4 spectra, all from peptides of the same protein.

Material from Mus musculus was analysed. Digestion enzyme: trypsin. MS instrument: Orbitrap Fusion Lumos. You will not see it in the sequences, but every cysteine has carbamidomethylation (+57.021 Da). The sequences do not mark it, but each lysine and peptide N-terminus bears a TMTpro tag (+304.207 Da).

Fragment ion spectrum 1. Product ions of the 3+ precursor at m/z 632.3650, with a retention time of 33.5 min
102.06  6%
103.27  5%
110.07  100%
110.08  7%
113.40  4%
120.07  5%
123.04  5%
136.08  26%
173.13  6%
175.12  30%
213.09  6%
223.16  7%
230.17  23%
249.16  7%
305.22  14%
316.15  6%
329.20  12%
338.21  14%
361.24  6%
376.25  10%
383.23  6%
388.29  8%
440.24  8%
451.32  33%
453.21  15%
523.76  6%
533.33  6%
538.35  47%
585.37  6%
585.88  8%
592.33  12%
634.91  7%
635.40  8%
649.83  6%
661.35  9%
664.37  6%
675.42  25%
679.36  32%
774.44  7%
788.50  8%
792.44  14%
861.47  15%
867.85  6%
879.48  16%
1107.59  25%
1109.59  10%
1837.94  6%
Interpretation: AESSLSLDIHSK
Estimated confidence: 99%
Ions assigned:
102.06  6% [Imm-E]
103.27  5% [unassigned]
110.07  100% [Imm-H]
110.08  7% [unassigned]
113.40  4% [unassigned]
120.07  5% [unassigned]
123.04  5% [unassigned]
136.08  26% [unassigned]
173.13  6% [unassigned]
175.12  30% [unassigned]
213.09  6% [unassigned]
223.16  7% [unassigned]
230.17  23% [unassigned]
249.16  7% [unassigned]
305.22  14% [whole tag]
316.15  6% [unassigned]
329.20  12% [y3-H2O++]
338.21  14% [y3++]
361.24  6% [unassigned]
376.25  10% [b1]
383.23  6% [unassigned]
388.29  8% [unassigned]
440.24  8% [unassigned]
451.32  33% [y1]
453.21  15% [internal DIHS]
523.76  6% [unassigned]
533.33  6% [unassigned]
538.35  47% [y2]
585.37  6% [unassigned]
585.88  8% [unassigned]
592.33  12% [b3]
634.91  7% [unassigned]
635.40  8% [unassigned]
649.83  6% [unassigned]
661.35  9% [b4-H2O]
664.37  6% [unassigned]
675.42  25% [y3]
679.36  32% [b4]
774.44  7% [b5-H2O]
788.50  8% [y4]
792.44  14% [b5]
861.47  15% [b6-H2O]
867.85  6% [unassigned]
879.48  16% [b6]
1107.59  25% [b8]
1109.59  10% [unassigned]
1837.94  6% [unassigned]

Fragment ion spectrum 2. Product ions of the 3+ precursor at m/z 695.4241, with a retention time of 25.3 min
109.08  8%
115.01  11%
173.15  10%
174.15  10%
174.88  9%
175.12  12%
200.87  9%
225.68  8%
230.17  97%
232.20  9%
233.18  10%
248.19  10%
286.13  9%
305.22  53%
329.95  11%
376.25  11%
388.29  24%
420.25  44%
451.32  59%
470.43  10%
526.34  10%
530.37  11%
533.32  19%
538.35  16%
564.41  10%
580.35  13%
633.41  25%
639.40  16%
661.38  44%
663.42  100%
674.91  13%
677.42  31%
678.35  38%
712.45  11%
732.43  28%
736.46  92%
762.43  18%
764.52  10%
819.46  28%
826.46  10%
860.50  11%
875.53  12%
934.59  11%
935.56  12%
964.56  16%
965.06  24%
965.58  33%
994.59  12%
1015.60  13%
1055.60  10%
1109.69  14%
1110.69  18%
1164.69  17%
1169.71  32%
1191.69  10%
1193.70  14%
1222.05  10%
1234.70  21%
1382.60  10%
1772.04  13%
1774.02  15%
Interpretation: DLQASPKPTSK
Estimated confidence: 99%
Ions assigned:
109.08  8% [unassigned]
115.01  11% [unassigned]
173.15  10% [unassigned]
174.15  10% [unassigned]
174.88  9% [unassigned]
175.12  12% [unassigned]
200.87  9% [unassigned]
225.68  8% [unassigned]
230.17  97% [unassigned]
232.20  9% [unassigned]
233.18  10% [unassigned]
248.19  10% [unassigned]
286.13  9% [unassigned]
305.22  53% [whole tag]
329.95  11% [unassigned]
376.25  11% [unassigned]
388.29  24% [unassigned]
420.25  44% [b1]
451.32  59% [y1]
470.43  10% [unassigned]
526.34  10% [unassigned]
530.37  11% [unassigned]
533.32  19% [b2]
538.35  16% [y2]
564.41  10% [unassigned]
580.35  13% [unassigned]
633.41  25% [y6++]
639.40  16% [y3]
661.38  44% [b3]
663.42  100% [unassigned]
674.91  13% [b7++]
677.42  31% [unassigned]
678.35  38% [unassigned]
712.45  11% [y8++]
732.43  28% [b4]
736.46  92% [y4]
762.43  18% [unassigned]
764.52  10% [unassigned]
819.46  28% [b5]
826.46  10% [unassigned]
860.50  11% [unassigned]
875.53  12% [unassigned]
934.59  11% [unassigned]
935.56  12% [unassigned]
964.56  16% [unassigned]
965.06  24% [unassigned]
965.58  33% [unassigned]
994.59  12% [unassigned]
1015.60  13% [unassigned]
1055.60  10% [unassigned]
1109.69  14% [unassigned]
1110.69  18% [unassigned]
1164.69  17% [unassigned]
1169.71  32% [unassigned]
1191.69  10% [unassigned]
1193.70  14% [unassigned]
1222.05  10% [unassigned]
1234.70  21% [unassigned]
1382.60  10% [unassigned]
1772.04  13% [unassigned]
1774.02  15% [unassigned]

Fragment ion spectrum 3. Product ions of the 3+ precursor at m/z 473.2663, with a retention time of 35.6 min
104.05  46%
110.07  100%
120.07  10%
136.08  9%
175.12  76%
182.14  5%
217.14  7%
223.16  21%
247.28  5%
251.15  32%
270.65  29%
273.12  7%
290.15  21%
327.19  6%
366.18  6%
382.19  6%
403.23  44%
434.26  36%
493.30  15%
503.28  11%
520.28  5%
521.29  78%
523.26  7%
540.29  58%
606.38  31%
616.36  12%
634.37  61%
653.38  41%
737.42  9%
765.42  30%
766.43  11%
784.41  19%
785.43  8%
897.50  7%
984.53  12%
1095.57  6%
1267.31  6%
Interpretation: ESLMLHLDR
Estimated confidence: 99%
Ions assigned:
104.05  46% [Imm-M]
110.07  100% [Imm-H]
120.07  10% [unassigned]
136.08  9% [unassigned]
175.12  76% [y1]
182.14  5% [unassigned]
217.14  7% [unassigned]
223.16  21% [internal LH-CO]
247.28  5% [unassigned]
251.15  32% [internal LH]
270.65  29% [y4++]
273.12  7% [y2-NH3]
290.15  21% [y2]
327.19  6% [unassigned]
366.18  6% [internal HLD]
382.19  6% [internal MLH]
403.23  44% [y3]
434.26  36% [b1]
493.30  15% [a2]
503.28  11% [b2-H2O]
520.28  5% [unassigned]
521.29  78% [b2]
523.26  7% [y4-NH3]
540.29  58% [y4]
606.38  31% [a3]
616.36  12% [b3-H2O]
634.37  61% [b3]
653.38  41% [y5]
737.42  9% [a4]
765.42  30% [b4]
766.43  11% [unassigned]
784.41  19% [y6]
785.43  8% [unassigned]
897.50  7% [y7]
984.53  12% [y8]
1095.57  6% [unassigned]
1267.31  6% [unassigned]

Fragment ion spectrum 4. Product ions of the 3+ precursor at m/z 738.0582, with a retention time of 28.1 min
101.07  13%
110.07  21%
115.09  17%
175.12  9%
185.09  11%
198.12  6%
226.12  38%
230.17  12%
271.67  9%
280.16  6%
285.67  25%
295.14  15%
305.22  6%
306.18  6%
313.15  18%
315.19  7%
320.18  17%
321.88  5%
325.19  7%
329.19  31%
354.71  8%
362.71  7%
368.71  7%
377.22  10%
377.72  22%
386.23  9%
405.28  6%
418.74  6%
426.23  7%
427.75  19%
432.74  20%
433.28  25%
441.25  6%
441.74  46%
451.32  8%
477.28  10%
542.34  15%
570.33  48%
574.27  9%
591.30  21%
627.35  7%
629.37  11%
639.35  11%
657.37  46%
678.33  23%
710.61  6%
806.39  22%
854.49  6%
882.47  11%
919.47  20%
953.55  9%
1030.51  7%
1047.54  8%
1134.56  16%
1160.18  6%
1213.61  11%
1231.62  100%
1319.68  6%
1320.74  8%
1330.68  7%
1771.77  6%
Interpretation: GAHSPQVPSQLQSPMTSR
Estimated confidence: 99%
Ions assigned:
101.07  13% [Imm-Q]
110.07  21% [Imm-H]
115.09  17% [unassigned]
175.12  9% [y1]
185.09  11% [internal SP]
198.12  6% [internal PQ-CO]
226.12  38% [internal PQ]
230.17  12% [unassigned]
271.67  9% [unassigned]
280.16  6% [unassigned]
285.67  25% [b3++]
295.14  15% [internal SPQ-H2O]
305.22  6% [whole tag]
306.18  6% [unassigned]
313.15  18% [internal SPQ]
315.19  7% [unassigned]
320.18  17% [b4-H2O++]
321.88  5% [unassigned]
325.19  7% [internal PQV]
329.19  31% [b4++]
354.71  8% [unassigned]
362.71  7% [unassigned]
368.71  7% [b5-H2O++]
377.22  10% [unassigned]
377.72  22% [b5++]
386.23  9% [unassigned]
405.28  6% [a2]
418.74  6% [unassigned]
426.23  7% [internal PSQL]
427.75  19% [unassigned]
432.74  20% [b6-H2O++]
433.28  25% [b2]
441.25  6% [unassigned]
441.74  46% [b6++]
451.32  8% [unassigned]
477.28  10% [unassigned]
542.34  15% [a3]
570.33  48% [b3]
574.27  9% [y5-NH3]
591.30  21% [y5]
627.35  7% [unassigned]
629.37  11% [unassigned]
639.35  11% [b4-H2O]
657.37  46% [b4]
678.33  23% [y6]
710.61  6% [unassigned]
806.39  22% [y7]
854.49  6% [a6]
882.47  11% [b6]
919.47  20% [y8]
953.55  9% [unassigned]
1030.51  7% [y9-NH3]
1047.54  8% [y9]
1134.56  16% [y10]
1160.18  6% [unassigned]
1213.61  11% [y11-H2O]
1231.62  100% [y11]
1319.68  6% [unassigned]
1320.74  8% [unassigned]
1330.68  7% [y12]
1771.77  6% [unassigned]

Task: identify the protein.
Signal-induced proliferation-associated 1-like protein 1 (Sipa1l1, Q8C0T5).